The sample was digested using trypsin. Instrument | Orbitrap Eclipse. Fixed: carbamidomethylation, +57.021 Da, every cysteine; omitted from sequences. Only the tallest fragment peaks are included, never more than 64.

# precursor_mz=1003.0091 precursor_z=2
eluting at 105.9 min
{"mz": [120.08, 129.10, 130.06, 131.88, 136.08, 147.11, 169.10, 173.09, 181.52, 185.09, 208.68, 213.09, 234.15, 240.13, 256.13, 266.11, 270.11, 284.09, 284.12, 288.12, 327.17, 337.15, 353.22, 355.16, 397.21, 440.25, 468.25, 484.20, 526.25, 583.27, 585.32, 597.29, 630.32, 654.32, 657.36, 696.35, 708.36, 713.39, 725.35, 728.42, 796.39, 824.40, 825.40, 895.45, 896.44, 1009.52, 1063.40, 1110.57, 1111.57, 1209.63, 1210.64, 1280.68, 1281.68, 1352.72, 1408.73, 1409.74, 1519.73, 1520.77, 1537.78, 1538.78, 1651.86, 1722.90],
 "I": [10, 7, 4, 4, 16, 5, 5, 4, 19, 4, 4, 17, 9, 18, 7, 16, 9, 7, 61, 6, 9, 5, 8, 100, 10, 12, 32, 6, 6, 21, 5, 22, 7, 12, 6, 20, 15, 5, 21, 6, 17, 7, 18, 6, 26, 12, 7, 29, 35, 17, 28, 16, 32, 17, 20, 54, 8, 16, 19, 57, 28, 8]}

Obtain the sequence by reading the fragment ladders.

Charge 2+ and m/z 1003.0091 put the neutral mass of the precursor at 2004.004 Da.

y ladder (C-terminus first), start = water + proton (19.018):
y1 147.11: +128.09 = K
y2 234.15: +87.04 = S
y3 397.21: +163.06 = Y
y4 526.25: +129.04 = E
y5 583.27: +57.02 = G
y6 696.35: +113.08 = L/I
y7 825.40: +129.05 = E
y8 896.44: +71.04 = A
y9 1009.52: +113.08 = L/I
y10 1110.57: +101.05 = T
y11 1209.63: +99.06 = V
y12 1280.68: +71.05 = A
y? 1408.73: +128.05 = a gap that could be Q, or A + G
y? 1537.78: +129.05 = E
Remaining mass between the last y ion and MH+: 467.23 = a stretch of undetermined residues

b series, read from the N-terminus, beginning at a proton (1.007):
b2 213.09: +212.08 = a gap that could be D + P
b3 284.12: +71.03 = A
b4 355.16: +71.04 = A
b5 468.25: +113.09 = L/I
b6 597.29: +129.04 = E
b7 654.32: +57.03 = G
b8 725.35: +71.03 = A
b9 796.39: +71.04 = A
b10 895.45: +99.06 = V

Together the steps give (212.08 Da)AALEGAAVTLAELGEYSK, with each open stretch written as its mass. Read L as L or I.

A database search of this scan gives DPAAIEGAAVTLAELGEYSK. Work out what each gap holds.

Gap 212.08 -> DP (212.080)
Whole peptide: calculated 2004.005 Da, measured 2004.004.

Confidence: confident
Marked peaks:
y1-H2O 129.10
imm(Y) 136.08
y1 147.11
internal PA 169.10
a2 185.09
b2 213.09
y2 234.15
internal PAA 240.13
a3 256.13
b3-H2O 266.11
b3 284.12
a4 327.17
b4-H2O 337.15
internal PAAI 353.22
b4 355.16
y3 397.21
a5 440.25
b5 468.25
y4 526.25
y5 583.27
b6 597.29
b7 654.32
y6 696.35
b8 725.35
b9 796.39
y7 825.40
b10 895.45
y8 896.44
y9 1009.52
y10 1110.57
y10+i 1111.57
y11 1209.63
y12 1280.68
y14 1408.73
y15-NH3 1520.77
y15 1537.78